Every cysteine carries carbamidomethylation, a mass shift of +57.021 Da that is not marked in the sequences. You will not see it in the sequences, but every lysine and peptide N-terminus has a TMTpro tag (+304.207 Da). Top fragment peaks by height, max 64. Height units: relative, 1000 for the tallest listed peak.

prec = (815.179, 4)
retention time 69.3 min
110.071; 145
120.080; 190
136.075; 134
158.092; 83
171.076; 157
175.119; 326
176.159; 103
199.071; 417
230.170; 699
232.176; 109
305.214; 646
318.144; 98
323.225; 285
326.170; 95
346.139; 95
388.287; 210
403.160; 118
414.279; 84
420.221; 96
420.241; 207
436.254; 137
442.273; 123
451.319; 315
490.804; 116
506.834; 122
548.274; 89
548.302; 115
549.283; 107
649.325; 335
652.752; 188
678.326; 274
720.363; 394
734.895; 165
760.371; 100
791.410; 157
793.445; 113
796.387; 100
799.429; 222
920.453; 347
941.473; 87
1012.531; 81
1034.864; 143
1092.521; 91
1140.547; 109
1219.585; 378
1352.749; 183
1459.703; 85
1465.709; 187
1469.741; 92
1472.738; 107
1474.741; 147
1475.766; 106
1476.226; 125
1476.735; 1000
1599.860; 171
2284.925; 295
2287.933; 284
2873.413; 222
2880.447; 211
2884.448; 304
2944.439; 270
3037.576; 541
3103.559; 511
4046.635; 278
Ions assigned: [(451.319, "y1 +K"), (506.834, "y3++ +EK"), (420.241, "b1 +D"), (549.283, "b2 +E"), (678.326, "b3 +E"), (791.410, "b4 +L"), (920.453, "b5 +E"), (1352.749, "b6 +K"), (305.214, "intact tag")]
Best hit: DEELEKDTM[Oxidation]DNWDEKK [90%]
Protein's organism: Mus musculus

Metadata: This one is from Mus musculus. For digestion, trypsin was used. MS instrument: Orbitrap Fusion Lumos.